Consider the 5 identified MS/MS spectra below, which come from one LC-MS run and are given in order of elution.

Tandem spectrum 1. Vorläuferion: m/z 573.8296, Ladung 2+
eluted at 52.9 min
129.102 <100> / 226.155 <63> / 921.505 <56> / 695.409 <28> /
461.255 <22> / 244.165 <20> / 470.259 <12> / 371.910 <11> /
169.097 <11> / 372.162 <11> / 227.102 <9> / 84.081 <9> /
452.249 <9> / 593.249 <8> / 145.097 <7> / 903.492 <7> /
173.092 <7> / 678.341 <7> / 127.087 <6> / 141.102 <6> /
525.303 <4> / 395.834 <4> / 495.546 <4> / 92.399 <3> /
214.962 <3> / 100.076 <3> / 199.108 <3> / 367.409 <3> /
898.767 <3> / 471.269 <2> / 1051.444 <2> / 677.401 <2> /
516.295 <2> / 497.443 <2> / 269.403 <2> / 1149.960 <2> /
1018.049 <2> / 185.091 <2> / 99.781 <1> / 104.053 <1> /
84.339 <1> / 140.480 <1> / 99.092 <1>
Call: PKPEPKPEPK
Confidence: almost certain
Elemental formula: C53H87N13O15
Precursor error: +0.2 ppm
Share of listed intensity explained: 76%
Identified fragments:
129.102 <100> "y1-H2O" / 226.155 <63> "b2" / 921.505 <56> "y8" / 695.409 <28> "y6" /
461.255 <22> "y8(2+)" / 244.165 <20> "y2" / 470.259 <12> "y4" / 371.910 <11> "unassigned" /
169.097 <11> "unassigned" / 372.162 <11> "unassigned" / 227.102 <9> "PE internal" / 84.081 <9> "K-NH3 immonium" /
452.249 <9> "b4" / 593.249 <8> "unassigned" / 145.097 <7> "unassigned" / 903.492 <7> "b8" /
173.092 <7> "unassigned" / 678.341 <7> "PEPKPE internal" / 127.087 <6> "unassigned" / 141.102 <6> "unassigned" /
525.303 <4> "y9(2+)" / 395.834 <4> "unassigned" / 495.546 <4> "unassigned" / 92.399 <3> "unassigned" /
214.962 <3> "unassigned" / 100.076 <3> "unassigned" / 199.108 <3> "PE-CO internal" / 367.409 <3> "unassigned" /
898.767 <3> "unassigned" / 471.269 <2> "unassigned" / 1051.444 <2> "unassigned" / 677.401 <2> "b6" /
516.295 <2> "y9-H2O(2+)" / 497.443 <2> "unassigned" / 269.403 <2> "unassigned" / 1149.960 <2> "unassigned" /
1018.049 <2> "unassigned" / 185.091 <2> "unassigned" / 99.781 <1> "unassigned" / 104.053 <1> "unassigned" /
84.339 <1> "unassigned" / 140.480 <1> "unassigned" / 99.092 <1> "unassigned"

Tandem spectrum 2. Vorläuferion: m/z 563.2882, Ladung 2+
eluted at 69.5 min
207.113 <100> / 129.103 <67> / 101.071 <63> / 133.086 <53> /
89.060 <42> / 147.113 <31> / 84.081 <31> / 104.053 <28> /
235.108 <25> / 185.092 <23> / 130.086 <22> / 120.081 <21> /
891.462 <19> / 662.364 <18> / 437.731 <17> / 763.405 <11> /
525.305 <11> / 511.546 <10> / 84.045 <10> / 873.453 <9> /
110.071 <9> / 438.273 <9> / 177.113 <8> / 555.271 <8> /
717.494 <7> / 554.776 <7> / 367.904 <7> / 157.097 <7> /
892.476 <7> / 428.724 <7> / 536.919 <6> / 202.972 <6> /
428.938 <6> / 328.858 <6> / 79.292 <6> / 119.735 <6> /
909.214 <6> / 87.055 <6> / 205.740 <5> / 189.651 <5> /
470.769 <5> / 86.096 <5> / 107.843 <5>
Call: SFQTHSYKK
Confidence: almost certain
Elemental formula: C51H76N14O15
Precursor error: +0.3 ppm
Share of listed intensity explained: 63%
Identified fragments:
207.113 <100> "a2" / 129.103 <67> "y1-H2O" / 101.071 <63> "Q immonium" / 133.086 <53> "unassigned" /
89.060 <42> "unassigned" / 147.113 <31> "y1" / 84.081 <31> "K-NH3 immonium" / 104.053 <28> "unassigned" /
235.108 <25> "b2" / 185.092 <23> "unassigned" / 130.086 <22> "y1-NH3" / 120.081 <21> "F immonium" /
891.462 <19> "y7" / 662.364 <18> "y5" / 437.731 <17> "y7-NH3(2+)" / 763.405 <11> "y6" /
525.305 <11> "y4" / 511.546 <10> "unassigned" / 84.045 <10> "Q-NH3 immonium" / 873.453 <9> "y7-H2O" /
110.071 <9> "H immonium" / 438.273 <9> "y3" / 177.113 <8> "unassigned" / 555.271 <8> "unassigned" /
717.494 <7> "unassigned" / 554.776 <7> "p-NH3(2+)" / 367.904 <7> "unassigned" / 157.097 <7> "unassigned" /
892.476 <7> "unassigned" / 428.724 <7> "unassigned" / 536.919 <6> "unassigned" / 202.972 <6> "unassigned" /
428.938 <6> "unassigned" / 328.858 <6> "unassigned" / 79.292 <6> "unassigned" / 119.735 <6> "unassigned" /
909.214 <6> "unassigned" / 87.055 <6> "unassigned" / 205.740 <5> "unassigned" / 189.651 <5> "unassigned" /
470.769 <5> "unassigned" / 86.096 <5> "unassigned" / 107.843 <5> "unassigned"

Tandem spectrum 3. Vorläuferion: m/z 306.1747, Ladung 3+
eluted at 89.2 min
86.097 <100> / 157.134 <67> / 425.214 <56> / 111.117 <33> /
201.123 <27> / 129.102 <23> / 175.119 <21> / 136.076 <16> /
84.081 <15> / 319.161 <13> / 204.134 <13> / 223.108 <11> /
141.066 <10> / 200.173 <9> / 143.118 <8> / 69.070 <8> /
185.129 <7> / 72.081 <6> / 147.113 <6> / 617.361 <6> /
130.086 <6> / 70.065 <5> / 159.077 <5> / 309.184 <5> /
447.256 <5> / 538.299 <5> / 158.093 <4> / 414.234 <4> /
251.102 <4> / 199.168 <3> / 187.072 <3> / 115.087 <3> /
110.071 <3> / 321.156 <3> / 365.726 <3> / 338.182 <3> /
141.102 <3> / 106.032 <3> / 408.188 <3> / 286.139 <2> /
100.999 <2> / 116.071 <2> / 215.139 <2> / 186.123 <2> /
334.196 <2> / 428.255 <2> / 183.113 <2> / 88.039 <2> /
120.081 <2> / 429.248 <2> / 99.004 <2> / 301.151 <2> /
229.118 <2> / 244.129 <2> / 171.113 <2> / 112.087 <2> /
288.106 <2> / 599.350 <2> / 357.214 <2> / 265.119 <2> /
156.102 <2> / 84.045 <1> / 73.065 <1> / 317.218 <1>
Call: ADIGIKDGK
Confidence: almost certain
Elemental formula: C39H69N11O14
Precursor error: -0.3 ppm
Share of listed intensity explained: 38%
Identified fragments:
86.097 <100> "L/I immonium" / 157.134 <67> "unassigned" / 425.214 <56> "unassigned" / 111.117 <33> "unassigned" /
201.123 <27> "unassigned" / 129.102 <23> "y1-H2O" / 175.119 <21> "unassigned" / 136.076 <16> "unassigned" /
84.081 <15> "K-NH3 immonium" / 319.161 <13> "y3" / 204.134 <13> "y2" / 223.108 <11> "unassigned" /
141.066 <10> "unassigned" / 200.173 <9> "unassigned" / 143.118 <8> "unassigned" / 69.070 <8> "unassigned" /
185.129 <7> "unassigned" / 72.081 <6> "unassigned" / 147.113 <6> "y1" / 617.361 <6> "y6" /
130.086 <6> "y1-NH3" / 70.065 <5> "unassigned" / 159.077 <5> "a2" / 309.184 <5> "y6(2+)" /
447.256 <5> "y4" / 538.299 <5> "unassigned" / 158.093 <4> "unassigned" / 414.234 <4> "y8-H2O(2+)" /
251.102 <4> "unassigned" / 199.168 <3> "unassigned" / 187.072 <3> "b2" / 115.087 <3> "unassigned" /
110.071 <3> "unassigned" / 321.156 <3> "unassigned" / 365.726 <3> "y7(2+)" / 338.182 <3> "unassigned" /
141.102 <3> "unassigned" / 106.032 <3> "unassigned" / 408.188 <3> "unassigned" / 286.139 <2> "DIG internal" /
100.999 <2> "unassigned" / 116.071 <2> "unassigned" / 215.139 <2> "unassigned" / 186.123 <2> "y2-H2O" /
334.196 <2> "unassigned" / 428.255 <2> "unassigned" / 183.113 <2> "unassigned" / 88.039 <2> "D immonium" /
120.081 <2> "unassigned" / 429.248 <2> "y4-H2O" / 99.004 <2> "unassigned" / 301.151 <2> "y3-H2O" /
229.118 <2> "unassigned" / 244.129 <2> "unassigned" / 171.113 <2> "unassigned" / 112.087 <2> "unassigned" /
288.106 <2> "unassigned" / 599.350 <2> "y6-H2O" / 357.214 <2> "y7-NH3(2+)" / 265.119 <2> "unassigned" /
156.102 <2> "unassigned" / 84.045 <1> "unassigned" / 73.065 <1> "unassigned" / 317.218 <1> "unassigned"

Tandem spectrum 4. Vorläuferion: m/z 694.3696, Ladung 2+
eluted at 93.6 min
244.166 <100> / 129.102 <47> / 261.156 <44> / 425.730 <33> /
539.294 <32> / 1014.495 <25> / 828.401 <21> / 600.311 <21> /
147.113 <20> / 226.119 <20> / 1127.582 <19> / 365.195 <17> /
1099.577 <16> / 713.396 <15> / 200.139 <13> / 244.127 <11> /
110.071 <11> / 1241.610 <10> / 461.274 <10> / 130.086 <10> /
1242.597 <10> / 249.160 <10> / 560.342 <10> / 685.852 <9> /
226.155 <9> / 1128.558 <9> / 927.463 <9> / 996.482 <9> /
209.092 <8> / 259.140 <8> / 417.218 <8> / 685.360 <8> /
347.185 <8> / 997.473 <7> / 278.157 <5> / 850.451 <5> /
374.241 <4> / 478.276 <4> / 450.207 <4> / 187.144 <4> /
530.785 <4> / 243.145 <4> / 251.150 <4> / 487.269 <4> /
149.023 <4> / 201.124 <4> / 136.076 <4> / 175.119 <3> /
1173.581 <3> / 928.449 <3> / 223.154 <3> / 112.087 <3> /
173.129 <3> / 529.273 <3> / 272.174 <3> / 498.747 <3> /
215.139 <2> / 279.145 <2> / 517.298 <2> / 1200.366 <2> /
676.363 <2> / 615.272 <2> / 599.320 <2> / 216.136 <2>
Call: ITNNRNDVSINK
Confidence: almost certain
Elemental formula: C56H98N20O21
Precursor error: +2.2 ppm
Share of listed intensity explained: 41%
Identified fragments:
244.166 <100> "unassigned" / 129.102 <47> "y1-H2O" / 261.156 <44> "y2" / 425.730 <33> "unassigned" /
539.294 <32> "unassigned" / 1014.495 <25> "b9" / 828.401 <21> "b7" / 600.311 <21> "unassigned" /
147.113 <20> "y1" / 226.119 <20> "unassigned" / 1127.582 <19> "b10" / 365.195 <17> "unassigned" /
1099.577 <16> "unassigned" / 713.396 <15> "unassigned" / 200.139 <13> "unassigned" / 244.127 <11> "y2-NH3" /
110.071 <11> "unassigned" / 1241.610 <10> "b11" / 461.274 <10> "y4" / 130.086 <10> "y1-NH3" /
1242.597 <10> "unassigned" / 249.160 <10> "unassigned" / 560.342 <10> "y5" / 685.852 <9> "p-NH3(2+)" /
226.155 <9> "unassigned" / 1128.558 <9> "unassigned" / 927.463 <9> "b8" / 996.482 <9> "b9-H2O" /
209.092 <8> "unassigned" / 259.140 <8> "unassigned" / 417.218 <8> "unassigned" / 685.360 <8> "p-H2O(2+)" /
347.185 <8> "unassigned" / 997.473 <7> "b9-NH3" / 278.157 <5> "unassigned" / 850.451 <5> "unassigned" /
374.241 <4> "y3" / 478.276 <4> "unassigned" / 450.207 <4> "unassigned" / 187.144 <4> "a2" /
530.785 <4> "unassigned" / 243.145 <4> "y2-H2O" / 251.150 <4> "unassigned" / 487.269 <4> "unassigned" /
149.023 <4> "unassigned" / 201.124 <4> "unassigned" / 136.076 <4> "unassigned" / 175.119 <3> "unassigned" /
1173.581 <3> "y10" / 928.449 <3> "unassigned" / 223.154 <3> "unassigned" / 112.087 <3> "R-NH3 immonium" /
173.129 <3> "unassigned" / 529.273 <3> "unassigned" / 272.174 <3> "unassigned" / 498.747 <3> "b9-H2O(2+)" /
215.139 <2> "b2" / 279.145 <2> "unassigned" / 517.298 <2> "unassigned" / 1200.366 <2> "unassigned" /
676.363 <2> "unassigned" / 615.272 <2> "unassigned" / 599.320 <2> "b5" / 216.136 <2> "unassigned"

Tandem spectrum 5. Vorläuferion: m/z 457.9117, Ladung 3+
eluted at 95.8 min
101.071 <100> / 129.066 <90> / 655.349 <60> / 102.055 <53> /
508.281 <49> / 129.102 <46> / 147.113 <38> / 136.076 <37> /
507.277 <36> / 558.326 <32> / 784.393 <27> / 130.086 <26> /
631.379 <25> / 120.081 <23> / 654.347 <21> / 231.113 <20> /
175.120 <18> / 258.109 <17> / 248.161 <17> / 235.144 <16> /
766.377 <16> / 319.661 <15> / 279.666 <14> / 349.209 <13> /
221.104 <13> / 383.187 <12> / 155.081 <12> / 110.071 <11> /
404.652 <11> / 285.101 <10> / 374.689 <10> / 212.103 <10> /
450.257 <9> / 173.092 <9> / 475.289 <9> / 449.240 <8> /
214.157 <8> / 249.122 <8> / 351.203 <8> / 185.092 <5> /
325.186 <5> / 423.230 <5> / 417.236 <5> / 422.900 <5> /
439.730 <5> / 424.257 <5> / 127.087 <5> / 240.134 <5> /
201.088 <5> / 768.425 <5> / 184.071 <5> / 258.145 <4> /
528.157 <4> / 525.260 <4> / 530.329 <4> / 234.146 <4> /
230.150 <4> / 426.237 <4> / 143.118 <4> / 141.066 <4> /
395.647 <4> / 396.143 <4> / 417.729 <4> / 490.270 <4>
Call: KESLQNNPNLSK
Confidence: highly likely
Elemental formula: C57H98N18O21
Precursor error: -1.5 ppm
Share of listed intensity explained: 32%
Identified fragments:
101.071 <100> "Q immonium" / 129.066 <90> "unassigned" / 655.349 <60> "unassigned" / 102.055 <53> "E immonium" /
508.281 <49> "unassigned" / 129.102 <46> "y1-H2O" / 147.113 <38> "y1" / 136.076 <37> "unassigned" /
507.277 <36> "unassigned" / 558.326 <32> "y5" / 784.393 <27> "unassigned" / 130.086 <26> "y1-NH3" /
631.379 <25> "unassigned" / 120.081 <23> "unassigned" / 654.347 <21> "unassigned" / 231.113 <20> "unassigned" /
175.120 <18> "unassigned" / 258.109 <17> "unassigned" / 248.161 <17> "unassigned" / 235.144 <16> "unassigned" /
766.377 <16> "unassigned" / 319.661 <15> "unassigned" / 279.666 <14> "y5(2+)" / 349.209 <13> "unassigned" /
221.104 <13> "unassigned" / 383.187 <12> "unassigned" / 155.081 <12> "unassigned" / 110.071 <11> "unassigned" /
404.652 <11> "unassigned" / 285.101 <10> "unassigned" / 374.689 <10> "unassigned" / 212.103 <10> "unassigned" /
450.257 <9> "unassigned" / 173.092 <9> "b3(2+)" / 475.289 <9> "unassigned" / 449.240 <8> "unassigned" /
214.157 <8> "unassigned" / 249.122 <8> "unassigned" / 351.203 <8> "unassigned" / 185.092 <5> "unassigned" /
325.186 <5> "PNL internal" / 423.230 <5> "unassigned" / 417.236 <5> "unassigned" / 422.900 <5> "unassigned" /
439.730 <5> "unassigned" / 424.257 <5> "unassigned" / 127.087 <5> "unassigned" / 240.134 <5> "b2-H2O" /
201.088 <5> "unassigned" / 768.425 <5> "unassigned" / 184.071 <5> "unassigned" / 258.145 <4> "b2" /
528.157 <4> "unassigned" / 525.260 <4> "unassigned" / 530.329 <4> "unassigned" / 234.146 <4> "y2" /
230.150 <4> "a2" / 426.237 <4> "unassigned" / 143.118 <4> "unassigned" / 141.066 <4> "unassigned" /
395.647 <4> "unassigned" / 396.143 <4> "unassigned" / 417.729 <4> "unassigned" / 490.270 <4> "unassigned"

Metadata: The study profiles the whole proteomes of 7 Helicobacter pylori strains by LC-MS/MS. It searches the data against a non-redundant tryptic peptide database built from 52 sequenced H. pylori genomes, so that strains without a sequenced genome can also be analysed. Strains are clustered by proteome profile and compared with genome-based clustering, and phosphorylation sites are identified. Sample conditions: organism: Helicobacter pylori. The digest was prepared with trypsin.